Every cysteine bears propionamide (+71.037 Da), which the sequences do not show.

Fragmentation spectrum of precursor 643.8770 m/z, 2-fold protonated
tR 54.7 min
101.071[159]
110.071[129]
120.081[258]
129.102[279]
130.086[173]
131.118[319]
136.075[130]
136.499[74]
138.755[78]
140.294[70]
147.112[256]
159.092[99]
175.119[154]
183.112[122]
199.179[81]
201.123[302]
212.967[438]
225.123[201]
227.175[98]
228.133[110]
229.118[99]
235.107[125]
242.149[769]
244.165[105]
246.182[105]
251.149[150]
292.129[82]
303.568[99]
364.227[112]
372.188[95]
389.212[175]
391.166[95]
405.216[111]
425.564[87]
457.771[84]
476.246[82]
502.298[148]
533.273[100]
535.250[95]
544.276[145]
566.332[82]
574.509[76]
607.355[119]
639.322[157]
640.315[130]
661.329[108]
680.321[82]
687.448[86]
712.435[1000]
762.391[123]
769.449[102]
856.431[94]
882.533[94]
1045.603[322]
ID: LQYAVPIINQK
Match confidence: 99%
Lower-ranked matches: none
Mods: none | Formula: C60H99N15O16 | Monoisotopic mass: 1285.7394 Da | Precursor mass error: +0.0 ppm | Species: Bos taurus | Neutral mass: 1285.739 Da
Peaks accounted for:
m/z 101.071: imm Q
m/z 129.102: y1-H2O
m/z 130.086: y1-NH3
m/z 136.075: imm Y
m/z 147.112: y1
m/z 225.123: b2-NH3
m/z 242.149: b2
m/z 372.188: y3-NH3
m/z 389.212: y3
m/z 405.216: b3
m/z 476.246: b4
m/z 502.298: y4
m/z 566.332: internal-PIINQ
m/z 712.435: y6
m/z 882.533: y8
m/z 1045.603: y9

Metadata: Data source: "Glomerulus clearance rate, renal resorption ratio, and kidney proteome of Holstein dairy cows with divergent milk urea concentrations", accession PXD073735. The material is from Bos taurus. Sample conditions: strain: German Holstein; material: kidney cortex and medulla; medium: total mixed ration, 15% crude protein. Digested with trypsin. The mass spectrometer was Q Exactive HF.